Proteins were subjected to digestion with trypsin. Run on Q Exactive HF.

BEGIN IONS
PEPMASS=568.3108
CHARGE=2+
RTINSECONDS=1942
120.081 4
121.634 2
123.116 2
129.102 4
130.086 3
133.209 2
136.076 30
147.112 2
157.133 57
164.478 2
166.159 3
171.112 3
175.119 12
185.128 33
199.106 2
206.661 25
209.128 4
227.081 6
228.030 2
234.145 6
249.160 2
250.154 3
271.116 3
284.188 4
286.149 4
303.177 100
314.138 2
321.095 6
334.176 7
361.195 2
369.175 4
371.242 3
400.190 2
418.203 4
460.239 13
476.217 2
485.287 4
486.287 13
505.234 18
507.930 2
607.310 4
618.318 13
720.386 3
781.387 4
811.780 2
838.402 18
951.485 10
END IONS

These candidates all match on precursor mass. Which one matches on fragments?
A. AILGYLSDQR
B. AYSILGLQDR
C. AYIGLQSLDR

It is A, AILGYLSDQR. Matched b and y ions by option: 9 for A, 2 for B and 2 for C.

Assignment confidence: confident
Fragment assignments: 136.076 [immonium Y], 157.133 [a2], 171.112 [int. LG], 175.119 [y1], 185.128 [b2], 286.149 [y2-NH3], 303.177 [y2], 334.176 [int. LGY], 400.190 [y3-H2O], 418.203 [y3], 505.234 [y4], 618.318 [y5], 781.387 [y6], 838.402 [y7], 951.485 [y8]